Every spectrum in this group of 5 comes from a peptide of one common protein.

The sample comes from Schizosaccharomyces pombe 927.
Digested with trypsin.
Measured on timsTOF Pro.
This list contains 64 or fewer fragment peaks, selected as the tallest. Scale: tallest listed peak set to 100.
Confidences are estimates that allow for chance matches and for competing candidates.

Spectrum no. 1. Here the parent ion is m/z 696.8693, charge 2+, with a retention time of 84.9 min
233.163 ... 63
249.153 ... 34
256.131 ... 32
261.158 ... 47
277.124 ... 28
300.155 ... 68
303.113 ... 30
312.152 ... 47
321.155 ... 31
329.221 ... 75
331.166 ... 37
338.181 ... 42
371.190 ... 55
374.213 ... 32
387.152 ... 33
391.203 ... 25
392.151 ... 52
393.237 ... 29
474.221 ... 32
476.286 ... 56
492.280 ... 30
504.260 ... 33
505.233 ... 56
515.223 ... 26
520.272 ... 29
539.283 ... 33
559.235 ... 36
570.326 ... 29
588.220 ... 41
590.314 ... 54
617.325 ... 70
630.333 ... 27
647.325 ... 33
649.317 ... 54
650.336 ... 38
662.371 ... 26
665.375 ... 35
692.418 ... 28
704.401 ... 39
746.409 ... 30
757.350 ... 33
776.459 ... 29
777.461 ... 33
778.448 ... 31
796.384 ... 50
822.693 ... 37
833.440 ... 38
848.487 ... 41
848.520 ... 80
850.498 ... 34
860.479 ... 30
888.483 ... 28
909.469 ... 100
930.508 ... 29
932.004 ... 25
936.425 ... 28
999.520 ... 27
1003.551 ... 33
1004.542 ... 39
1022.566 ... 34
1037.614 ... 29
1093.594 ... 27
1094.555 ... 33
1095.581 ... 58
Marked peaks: 233.163 -> a2; 256.131 -> int. APS; 261.158 -> b2; 300.155 -> y3; 371.190 -> y4; 476.286 -> int. KYLA; 505.233 -> b4; 630.333 -> b11-H2O²⁺; 746.409 -> b6; 909.469 -> b7; 1003.551 -> y9; 1004.542 -> b8-H2O; 1022.566 -> b8; 1093.594 -> b9
Top candidate: IFEDLKYLAPSP (prob. 0.99)

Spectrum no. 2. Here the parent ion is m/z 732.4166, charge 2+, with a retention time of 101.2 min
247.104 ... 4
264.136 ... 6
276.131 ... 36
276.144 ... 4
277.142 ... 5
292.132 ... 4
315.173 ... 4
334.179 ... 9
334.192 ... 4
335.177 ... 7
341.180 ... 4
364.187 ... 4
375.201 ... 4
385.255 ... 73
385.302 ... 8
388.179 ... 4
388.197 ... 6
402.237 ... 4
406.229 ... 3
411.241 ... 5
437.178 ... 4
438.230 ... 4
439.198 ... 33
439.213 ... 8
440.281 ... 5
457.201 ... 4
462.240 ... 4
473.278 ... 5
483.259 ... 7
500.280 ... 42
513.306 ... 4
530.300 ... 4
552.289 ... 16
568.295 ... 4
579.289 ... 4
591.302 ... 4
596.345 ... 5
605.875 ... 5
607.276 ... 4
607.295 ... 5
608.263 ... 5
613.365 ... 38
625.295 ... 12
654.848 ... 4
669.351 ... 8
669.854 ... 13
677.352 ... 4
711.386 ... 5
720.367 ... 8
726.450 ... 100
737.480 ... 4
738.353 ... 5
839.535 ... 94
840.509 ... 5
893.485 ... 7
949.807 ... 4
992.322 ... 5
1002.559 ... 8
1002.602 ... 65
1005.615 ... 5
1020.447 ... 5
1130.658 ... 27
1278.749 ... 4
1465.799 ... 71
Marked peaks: 334.179 -> b3; 375.201 -> int. VFQ; 385.255 -> y3; 439.198 -> int. FQY; 462.240 -> b4; 483.259 -> y4-NH3; 500.280 -> y4; 596.345 -> y5-NH3; 607.295 -> b5-H2O; 608.263 -> b5-NH3; 613.365 -> y5; 625.295 -> b5; 720.367 -> b6-H2O; 726.450 -> y6; 839.535 -> y7; 1002.602 -> y8; 1130.658 -> y9
Top candidate: SVFQYLLLDPIR (prob. 0.99)

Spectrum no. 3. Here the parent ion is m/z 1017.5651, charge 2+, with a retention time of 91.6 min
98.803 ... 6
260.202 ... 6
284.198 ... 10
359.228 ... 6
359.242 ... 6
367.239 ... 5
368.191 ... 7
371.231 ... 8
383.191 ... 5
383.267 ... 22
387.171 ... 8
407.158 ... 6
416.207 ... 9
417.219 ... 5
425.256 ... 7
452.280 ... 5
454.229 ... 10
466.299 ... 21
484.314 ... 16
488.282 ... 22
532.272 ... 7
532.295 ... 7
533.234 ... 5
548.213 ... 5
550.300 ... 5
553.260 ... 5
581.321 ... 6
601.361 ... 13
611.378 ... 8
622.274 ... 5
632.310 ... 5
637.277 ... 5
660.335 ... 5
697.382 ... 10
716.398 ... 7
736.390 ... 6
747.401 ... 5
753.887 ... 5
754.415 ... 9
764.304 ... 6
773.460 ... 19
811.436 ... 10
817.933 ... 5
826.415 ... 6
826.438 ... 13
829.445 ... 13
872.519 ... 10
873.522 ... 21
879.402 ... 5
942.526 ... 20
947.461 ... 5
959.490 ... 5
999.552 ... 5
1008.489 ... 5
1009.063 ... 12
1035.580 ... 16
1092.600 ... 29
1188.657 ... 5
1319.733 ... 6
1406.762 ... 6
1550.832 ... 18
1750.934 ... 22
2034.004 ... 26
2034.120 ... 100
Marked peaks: 284.198 -> b3; 359.242 -> y3; 371.231 -> int. LVTG; 383.267 -> b4; 466.299 -> b5-H2O; 484.314 -> b5; 488.282 -> y4; 601.361 -> y5; 697.382 -> b8-H2O; 747.401 -> y15²⁺; 754.415 -> b9-H2O; 773.460 -> y7; 811.436 -> b10-H2O; 817.933 -> y17-NH3²⁺; 826.438 -> y17²⁺; 829.445 -> b10; 872.519 -> y8; 942.526 -> b11; 999.552 -> b12; 1009.063 -> precursor-NH3²⁺; 1035.580 -> y9; 1092.600 -> y10; 1188.657 -> y11-NH3; 1319.733 -> y13; 1406.762 -> y14; 1550.832 -> y16; 1750.934 -> y18; 2034.120 -> precursor
Top candidate: VALVTGSSGGIGYVTALELAR (prob. 0.99)

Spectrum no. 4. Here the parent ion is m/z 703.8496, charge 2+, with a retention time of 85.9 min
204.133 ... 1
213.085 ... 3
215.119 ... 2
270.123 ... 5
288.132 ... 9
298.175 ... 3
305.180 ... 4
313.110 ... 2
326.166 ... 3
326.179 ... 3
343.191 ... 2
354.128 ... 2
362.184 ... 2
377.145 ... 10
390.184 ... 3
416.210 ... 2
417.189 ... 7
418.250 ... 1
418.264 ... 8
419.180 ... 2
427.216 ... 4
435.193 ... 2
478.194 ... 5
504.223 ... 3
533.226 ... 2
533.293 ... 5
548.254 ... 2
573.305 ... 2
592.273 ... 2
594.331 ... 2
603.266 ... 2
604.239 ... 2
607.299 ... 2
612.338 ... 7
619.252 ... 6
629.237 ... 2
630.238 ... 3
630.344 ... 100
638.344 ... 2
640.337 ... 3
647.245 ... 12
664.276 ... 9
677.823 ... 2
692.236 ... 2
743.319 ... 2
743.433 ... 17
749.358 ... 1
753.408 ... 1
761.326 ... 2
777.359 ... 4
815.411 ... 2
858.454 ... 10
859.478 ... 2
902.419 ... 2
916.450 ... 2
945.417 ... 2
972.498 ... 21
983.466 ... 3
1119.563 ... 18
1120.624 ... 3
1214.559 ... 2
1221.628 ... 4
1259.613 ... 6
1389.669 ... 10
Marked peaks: 204.133 -> y2; 213.085 -> int. PD; 270.123 -> b2-H2O; 288.132 -> b2; 305.180 -> y3; 377.145 -> int. FND; 417.189 -> b3-H2O; 418.264 -> y4; 427.216 -> int. PDLT; 478.194 -> int. TFND; 533.293 -> y5; 612.338 -> y6-H2O; 630.344 -> y6; 647.245 -> b5-NH3; 664.276 -> b5; 743.433 -> y7; 749.358 -> a6; 777.359 -> b6; 858.454 -> y8; 972.498 -> y9; 1119.563 -> y10
Top candidate: WTFNDIPDLTGK (prob. 0.99)

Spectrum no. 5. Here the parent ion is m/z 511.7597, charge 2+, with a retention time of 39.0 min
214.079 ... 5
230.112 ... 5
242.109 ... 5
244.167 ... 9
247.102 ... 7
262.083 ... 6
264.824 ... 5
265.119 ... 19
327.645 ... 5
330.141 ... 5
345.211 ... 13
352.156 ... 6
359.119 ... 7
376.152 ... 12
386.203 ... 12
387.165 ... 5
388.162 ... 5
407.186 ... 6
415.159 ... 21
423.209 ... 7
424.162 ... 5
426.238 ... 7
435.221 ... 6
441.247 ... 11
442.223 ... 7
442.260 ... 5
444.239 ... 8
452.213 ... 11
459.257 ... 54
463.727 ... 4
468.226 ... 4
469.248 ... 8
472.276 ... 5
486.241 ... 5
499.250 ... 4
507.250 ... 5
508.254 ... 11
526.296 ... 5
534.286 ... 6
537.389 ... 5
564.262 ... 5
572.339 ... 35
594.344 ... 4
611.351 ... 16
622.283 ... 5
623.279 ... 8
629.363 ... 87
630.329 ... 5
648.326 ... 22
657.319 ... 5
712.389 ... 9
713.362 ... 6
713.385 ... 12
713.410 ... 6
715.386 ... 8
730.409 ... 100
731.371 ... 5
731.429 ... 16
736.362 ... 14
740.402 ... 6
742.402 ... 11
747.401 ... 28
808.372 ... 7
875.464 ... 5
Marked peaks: 244.167 -> y2; 265.119 -> a2; 345.211 -> y3; 376.152 -> b3-H2O; 386.203 -> int. TGLN; 426.238 -> int. LNTP; 435.221 -> int. YTGL; 441.247 -> y4-H2O; 442.223 -> y4-NH3; 459.257 -> y4; 564.262 -> b5; 572.339 -> y5; 611.351 -> y6-H2O; 629.363 -> y6; 712.389 -> y7-H2O; 713.385 -> y7-NH3; 730.409 -> y7; 875.464 -> y8-H2O
Top candidate: EYTGLNTPK (prob. 0.99)

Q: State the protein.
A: Uncharacterized oxidoreductase C736.13 (SPCC736.13, O74959).

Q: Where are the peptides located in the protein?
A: EYTGLNTPK (23-31), WTFNDIPDLTGK (32-43), VALVTGSSGGIGYVTALELAR (44-64), SVFQYLLLDPIR (265-276), IFEDLKYLAPSP (328-339).

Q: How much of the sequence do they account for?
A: Residues covered: 66; residues in the protein: 339; coverage: 19%.